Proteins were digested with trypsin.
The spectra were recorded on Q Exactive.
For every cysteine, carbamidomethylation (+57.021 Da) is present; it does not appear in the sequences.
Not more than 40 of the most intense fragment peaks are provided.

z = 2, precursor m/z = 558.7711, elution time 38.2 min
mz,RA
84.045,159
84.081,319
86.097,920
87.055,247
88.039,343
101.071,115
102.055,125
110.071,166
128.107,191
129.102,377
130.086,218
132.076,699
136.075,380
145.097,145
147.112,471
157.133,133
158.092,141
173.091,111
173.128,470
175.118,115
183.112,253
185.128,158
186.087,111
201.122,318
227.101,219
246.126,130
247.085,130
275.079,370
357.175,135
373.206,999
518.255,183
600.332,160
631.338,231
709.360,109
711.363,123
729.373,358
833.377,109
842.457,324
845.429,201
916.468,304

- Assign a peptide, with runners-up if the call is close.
  NCLENLPEK (confidence 0.99)

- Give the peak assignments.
  373.206 is y3+; 86.097 is Imm-L/I; 147.112 is y1+; 129.102 is y1-H2O+; 275.079 is b2+; 729.373 is y6+; 842.457 is y7+; 84.081 is Imm-K-NH3; 87.055 is a1+; 227.101 is PE internal; 130.086 is y1-NH3+; 600.332 is y5+; 84.045 is Imm-E-H2O; 357.175 is LEN internal; 247.085 is a2+; 102.055 is Imm-E; 711.363 is y6-H2O+

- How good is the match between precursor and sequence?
  The error is -0.4 ppm relative to the theoretical m/z of 558.7713.

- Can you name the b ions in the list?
  b2.

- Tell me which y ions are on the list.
  y1, y3, y5, y6 and y7.